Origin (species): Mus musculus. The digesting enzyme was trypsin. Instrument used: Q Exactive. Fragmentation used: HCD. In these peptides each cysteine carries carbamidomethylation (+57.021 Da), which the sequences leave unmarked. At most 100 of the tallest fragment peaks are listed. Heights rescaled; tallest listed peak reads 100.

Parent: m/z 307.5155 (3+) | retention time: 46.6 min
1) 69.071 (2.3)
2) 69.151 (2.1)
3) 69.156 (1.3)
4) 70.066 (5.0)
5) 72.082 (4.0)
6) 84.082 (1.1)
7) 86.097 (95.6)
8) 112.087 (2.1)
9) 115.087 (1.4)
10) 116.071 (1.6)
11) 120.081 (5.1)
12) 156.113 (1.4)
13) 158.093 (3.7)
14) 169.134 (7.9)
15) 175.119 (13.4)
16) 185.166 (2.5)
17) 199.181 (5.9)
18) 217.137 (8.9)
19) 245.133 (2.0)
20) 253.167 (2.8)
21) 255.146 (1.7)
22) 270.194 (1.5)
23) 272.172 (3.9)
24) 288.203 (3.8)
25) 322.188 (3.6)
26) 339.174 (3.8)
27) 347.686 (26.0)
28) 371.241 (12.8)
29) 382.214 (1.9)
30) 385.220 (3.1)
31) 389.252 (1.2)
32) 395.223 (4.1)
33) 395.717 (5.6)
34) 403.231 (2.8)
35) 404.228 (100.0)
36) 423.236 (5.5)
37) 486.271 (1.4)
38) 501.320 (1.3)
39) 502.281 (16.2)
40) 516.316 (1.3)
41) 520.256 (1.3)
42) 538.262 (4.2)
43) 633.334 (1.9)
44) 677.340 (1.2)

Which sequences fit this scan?
#1 LIRDTFR 99%

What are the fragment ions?
86.097 is L/I immonium, 112.087 is R-NH3 immonium, 120.081 is F immonium, 158.093 is y1-NH3, 175.119 is y1, 199.181 is a2, 270.194 is int(IR), 322.188 is y2, 339.174 is y5-NH3^2+, 347.686 is y5^2+, 385.220 is int(IRD), 395.223 is y6-H2O^2+, 395.717 is y6-NH3^2+, 404.228 is y6^2+, 423.236 is y3, 486.271 is int(IRDT), 520.256 is y4-H2O, 538.262 is y4, 677.340 is y5-NH3

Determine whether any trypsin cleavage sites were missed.
After R3; 1 in total.